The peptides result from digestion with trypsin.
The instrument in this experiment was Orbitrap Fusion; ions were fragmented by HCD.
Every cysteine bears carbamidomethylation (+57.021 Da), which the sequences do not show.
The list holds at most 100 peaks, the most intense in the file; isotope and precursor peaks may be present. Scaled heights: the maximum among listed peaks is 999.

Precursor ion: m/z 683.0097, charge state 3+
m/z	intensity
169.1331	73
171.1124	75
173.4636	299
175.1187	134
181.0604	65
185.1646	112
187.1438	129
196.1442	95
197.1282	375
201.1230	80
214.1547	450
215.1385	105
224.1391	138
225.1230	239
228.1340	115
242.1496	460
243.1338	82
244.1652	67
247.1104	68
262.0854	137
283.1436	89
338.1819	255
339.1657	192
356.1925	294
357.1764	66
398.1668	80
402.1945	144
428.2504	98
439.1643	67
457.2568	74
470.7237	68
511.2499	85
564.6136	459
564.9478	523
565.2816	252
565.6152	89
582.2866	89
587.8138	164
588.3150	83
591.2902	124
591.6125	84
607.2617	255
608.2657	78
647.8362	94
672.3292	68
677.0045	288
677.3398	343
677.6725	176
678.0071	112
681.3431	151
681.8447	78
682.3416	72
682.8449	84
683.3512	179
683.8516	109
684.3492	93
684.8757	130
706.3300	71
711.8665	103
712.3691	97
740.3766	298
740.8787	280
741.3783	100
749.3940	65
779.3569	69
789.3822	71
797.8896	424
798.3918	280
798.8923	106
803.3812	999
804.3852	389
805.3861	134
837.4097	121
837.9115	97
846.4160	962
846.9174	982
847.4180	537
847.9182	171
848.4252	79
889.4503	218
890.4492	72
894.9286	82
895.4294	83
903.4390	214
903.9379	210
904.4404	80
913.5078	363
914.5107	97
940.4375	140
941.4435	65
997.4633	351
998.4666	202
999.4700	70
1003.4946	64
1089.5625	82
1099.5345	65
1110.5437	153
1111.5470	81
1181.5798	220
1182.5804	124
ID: QLNPN[Deamidated]GGAIALGHPVGASGCR 0.99
Mods: deamidation on N5
Formula: C85H139N29O28S
Precursor mass error: +0.4 ppm
Cleavages seen: 15 of 20
Peak annotations: 169.1331 PV-28 internal, 171.1124 LG internal, 175.1187 y1, 197.1282 PV internal, 214.1547 a2, 224.1391 b2-18, 225.1230 b2-17, 228.1340 LN internal, 242.1496 b2, 338.1819 b3-18, 339.1657 b3-17, 356.1925 b3, 398.1668 PN[Deamidated]GGA internal, 402.1945 y8^2, 470.7237 y9^2, 511.2499 PN[Deamidated]GGAI internal, 564.6136 y18^3, 564.9478 y18^3 13C, 565.2816 y18^3 13C2, 565.6152 y18^3 13C3, 582.2866 y12-18^2, 591.2902 y12^2, 607.2617 y6, 608.2657 y6 13C, 647.8362 y13^2, 677.0045 precursor-18^3, 677.3398 precursor-18^3 13C, 677.6725 precursor-18^3 13C2, 678.0071 precursor-18^3 13C3, 706.3300 y7, 711.8665 y15^2, 712.3691 y15^2 13C, 740.3766 y16^2, 740.8787 y16^2 13C, 741.3783 y16^2 13C2, 749.3940 b16^2, 789.3822 y17-17^2, 797.8896 y17^2, 798.3918 y17^2 13C, 798.8923 y17^2 13C2, 803.3812 y8, 804.3852 y8 13C, 805.3861 y8 13C2, 837.4097 y18-18^2, 837.9115 y18-18^2 13C, 846.4160 y18^2, 846.9174 y18^2 13C, 847.4180 y18^2 13C2, 847.9182 y18^2 13C3, 894.9286 y19-17^2, 895.4294 y19-17^2 13C, 903.4390 y19^2, 903.9379 y19^2 13C, 904.4404 y19^2 13C2, 940.4375 y9, 941.4435 y9 13C, 997.4633 y10, 998.4666 y10 13C, 999.4700 y10 13C2, 1089.5625 b12-18, 1110.5437 y11, 1111.5470 y11 13C, 1181.5798 y12, 1182.5804 y12 13C